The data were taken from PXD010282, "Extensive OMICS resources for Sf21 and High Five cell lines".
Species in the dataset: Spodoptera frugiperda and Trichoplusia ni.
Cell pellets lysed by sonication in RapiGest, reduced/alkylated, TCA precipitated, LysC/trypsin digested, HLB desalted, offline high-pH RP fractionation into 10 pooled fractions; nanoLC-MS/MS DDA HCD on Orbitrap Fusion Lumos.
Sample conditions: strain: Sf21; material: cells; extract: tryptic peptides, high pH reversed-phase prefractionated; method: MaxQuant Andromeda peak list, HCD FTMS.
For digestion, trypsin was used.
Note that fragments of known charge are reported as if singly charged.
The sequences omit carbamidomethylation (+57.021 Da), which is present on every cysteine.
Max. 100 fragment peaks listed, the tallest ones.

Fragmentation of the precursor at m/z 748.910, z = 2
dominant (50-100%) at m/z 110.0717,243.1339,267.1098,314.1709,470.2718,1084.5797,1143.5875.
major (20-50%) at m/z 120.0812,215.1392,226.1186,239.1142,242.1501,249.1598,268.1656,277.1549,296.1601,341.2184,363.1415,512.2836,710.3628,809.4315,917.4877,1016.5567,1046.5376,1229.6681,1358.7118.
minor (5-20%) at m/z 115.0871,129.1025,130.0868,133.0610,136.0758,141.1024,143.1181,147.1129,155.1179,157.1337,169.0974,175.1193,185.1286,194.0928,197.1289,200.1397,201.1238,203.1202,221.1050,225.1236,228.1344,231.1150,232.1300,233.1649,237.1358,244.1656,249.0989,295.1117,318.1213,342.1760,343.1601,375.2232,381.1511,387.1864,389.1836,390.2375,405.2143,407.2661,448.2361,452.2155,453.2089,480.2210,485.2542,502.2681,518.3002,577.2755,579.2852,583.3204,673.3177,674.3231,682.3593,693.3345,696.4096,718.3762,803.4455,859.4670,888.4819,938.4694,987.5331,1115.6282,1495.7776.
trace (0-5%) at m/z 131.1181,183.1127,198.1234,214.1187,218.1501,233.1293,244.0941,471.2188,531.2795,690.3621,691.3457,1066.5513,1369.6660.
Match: ELAVPQYLAHVEK [almost certain]
Modified residues: none | Elemental formula: C69H109N17O20 | Calculated mass: 1495.8035 Da | Backbone bonds with an ion: 10 of 12 | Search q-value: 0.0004 | Neutral mass: 1495.805 Da | Residues whose order the peaks leave open: E1-L2, V11-E12
Assigned peaks: 110.0717 -> imm. H, 1084.5797 -> y9, 314.1709 -> b3, 243.1339 -> b2, 215.1392 -> a2, 296.1601 -> b3-H2O, 710.3628 -> internal-PQYLAH, 268.1656 -> internal-AVP, 512.2836 -> y4, 583.3204 -> y5, 859.4670 -> y7, 136.0758 -> imm. Y, 129.1025 -> y1-H2O, 389.1836 -> internal-PQY, 147.1129 -> y1, 225.1236 -> b2-H2O, 375.2232 -> y3, 485.2542 -> internal-YLAH, 987.5331 -> y8, 130.0868 -> y1-NH3, 696.4096 -> y6, 502.2681 -> internal-PQYL, 405.2143 -> internal-QYL